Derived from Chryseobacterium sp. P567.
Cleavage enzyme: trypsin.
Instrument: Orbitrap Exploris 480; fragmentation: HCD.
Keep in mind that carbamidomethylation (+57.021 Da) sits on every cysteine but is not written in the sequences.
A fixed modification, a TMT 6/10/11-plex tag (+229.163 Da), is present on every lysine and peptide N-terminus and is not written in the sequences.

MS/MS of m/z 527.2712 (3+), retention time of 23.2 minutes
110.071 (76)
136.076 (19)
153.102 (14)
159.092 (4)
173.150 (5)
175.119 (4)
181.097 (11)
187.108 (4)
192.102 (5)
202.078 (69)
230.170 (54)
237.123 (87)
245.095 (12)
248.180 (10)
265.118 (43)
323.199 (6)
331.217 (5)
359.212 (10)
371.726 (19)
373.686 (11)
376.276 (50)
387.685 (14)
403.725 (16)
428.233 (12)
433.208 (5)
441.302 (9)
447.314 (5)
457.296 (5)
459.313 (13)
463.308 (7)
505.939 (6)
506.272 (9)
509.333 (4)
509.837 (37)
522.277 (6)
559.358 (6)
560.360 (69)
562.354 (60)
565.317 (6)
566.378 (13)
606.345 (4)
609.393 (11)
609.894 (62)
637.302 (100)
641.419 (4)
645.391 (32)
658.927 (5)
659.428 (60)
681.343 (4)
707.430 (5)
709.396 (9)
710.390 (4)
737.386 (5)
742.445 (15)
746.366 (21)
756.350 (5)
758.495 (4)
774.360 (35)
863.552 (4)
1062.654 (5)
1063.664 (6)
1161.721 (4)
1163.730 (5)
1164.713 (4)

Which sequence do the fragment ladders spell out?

The precursor m/z of 527.2712 at charge 3+ translates to a neutral mass of 1578.792 Da.

The y ions, taken from the C-terminus, build up from water plus a proton (19.018):
y1 376.276: +357.258 = K(+229.16)
y2 562.354: +186.078 = W
y3 709.396: +147.042 = M(+15.99)
MH+ exceeds the last y ion by 870.40, corresponding to a gap of unknown composition

In the b series, reading runs from the N-terminus and begins at a proton (1.007):
b1 359.212: +358.205 = E with the terminal +229.16
b2 522.277: +163.065 = Y
b3 637.302: +115.025 = D
b4 774.360: +137.058 = H

b 774.360 plus y 709.396 differs from the neutral mass plus two protons by 97.05 = P

The match is EYDHPM(ox)WK (calculated mass 1578.791 Da).

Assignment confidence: very high
Peak annotations: y1 +K = 376.276 | y2 +W = 562.354 | y3 +M(ox) = 709.396 | y4²⁺ +P = 403.725 | b1 +E = 359.212 | b2 +Y = 522.277 | b3 +D = 637.302 | b4 +H = 774.360 | b4²⁺ = 387.685 | y3-CH4SO = 645.391 | y4-CH4SO = 742.445 | y4-CH4SO²⁺ = 371.726 | b4-H2O = 756.350 | a1 = 331.217 | a4 = 746.366 | precursor-CH4SO³⁺ = 505.939 | H immonium = 110.071 | Y immonium = 136.076 | W immonium = 159.092 | whole tag = 230.170 | precursor-CH4SO³⁺ iso1 = 506.272